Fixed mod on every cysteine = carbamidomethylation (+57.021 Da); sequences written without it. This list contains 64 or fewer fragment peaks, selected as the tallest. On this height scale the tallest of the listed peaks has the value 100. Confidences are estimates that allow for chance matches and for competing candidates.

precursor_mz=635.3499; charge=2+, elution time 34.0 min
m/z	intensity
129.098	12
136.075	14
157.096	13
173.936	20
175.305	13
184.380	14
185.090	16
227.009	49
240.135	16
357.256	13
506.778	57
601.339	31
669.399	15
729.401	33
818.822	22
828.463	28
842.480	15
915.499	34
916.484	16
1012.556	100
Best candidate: ASVPSVQIQGQR [0.90]
Elemental formula: C53H92N18O18; Monoisotopic mass: 1268.6837 Da; Precursor error: +1.2 ppm; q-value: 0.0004; Organism: Homo sapiens; Residues whose order the peaks leave open: A1-V3, I8-R12
Marked peaks: 157.10 -> int PS-CO, 185.09 -> int PS, 240.14 -> b3-H2O, 506.78 -> y9 2+, 601.34 -> y5, 729.40 -> y6, 828.46 -> y7, 915.50 -> y8, 1012.56 -> y9

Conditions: Species of origin: Homo sapiens. The sample: treatment: bait: KAT6A-TIF2 fusion. Digested with trypsin. Instrument and fragmentation method: Orbitrap Exploris 480, HCD.